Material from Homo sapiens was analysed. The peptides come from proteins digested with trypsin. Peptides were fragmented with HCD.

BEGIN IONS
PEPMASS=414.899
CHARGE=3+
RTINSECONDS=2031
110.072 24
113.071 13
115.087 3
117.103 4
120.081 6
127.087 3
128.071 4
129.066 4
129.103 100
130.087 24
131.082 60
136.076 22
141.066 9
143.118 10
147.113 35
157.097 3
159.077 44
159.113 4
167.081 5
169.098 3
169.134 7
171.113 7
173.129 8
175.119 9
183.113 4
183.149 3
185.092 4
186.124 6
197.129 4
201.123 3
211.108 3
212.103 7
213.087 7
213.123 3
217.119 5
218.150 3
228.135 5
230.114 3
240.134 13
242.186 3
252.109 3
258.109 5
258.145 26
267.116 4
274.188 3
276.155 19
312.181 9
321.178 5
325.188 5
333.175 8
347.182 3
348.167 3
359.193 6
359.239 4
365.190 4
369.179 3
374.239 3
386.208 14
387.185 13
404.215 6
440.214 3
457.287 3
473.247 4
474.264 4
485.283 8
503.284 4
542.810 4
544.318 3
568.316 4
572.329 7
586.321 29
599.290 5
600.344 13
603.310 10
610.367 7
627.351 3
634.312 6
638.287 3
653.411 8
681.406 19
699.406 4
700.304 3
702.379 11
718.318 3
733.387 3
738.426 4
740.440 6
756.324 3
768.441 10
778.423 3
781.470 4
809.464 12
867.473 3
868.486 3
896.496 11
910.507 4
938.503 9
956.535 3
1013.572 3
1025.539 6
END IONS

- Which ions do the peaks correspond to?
  147.113	y1 +K
276.155	y2 +E
404.215	y3 +Q
503.284	y4 +V
600.344	y5 +P
699.406	y6 +V
1013.572	y9 +GTR
542.810	y10++ +A
586.321	y11++ +S
159.077	b2 +AS
230.114	b3 +A
129.103	y1-H2O
130.087	y1-NH3
258.145	y2-H2O
386.208	y3-H2O
387.185	y3-NH3
141.066	b2-H2O
212.103	b3-H2O
131.082	a2
325.188	internal PVQ

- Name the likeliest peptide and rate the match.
  - ASAGTRVPVQEK (secure, 99%)

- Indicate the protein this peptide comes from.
  Tuberin (TSC2, P49815), residues 1169 to 1180.

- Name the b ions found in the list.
  b2 and b3.

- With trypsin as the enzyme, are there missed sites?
  1, C-terminal to R6.

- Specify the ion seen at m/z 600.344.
  m/z 600.344: y5, the last 5 residues (PVQEK), charge 1+.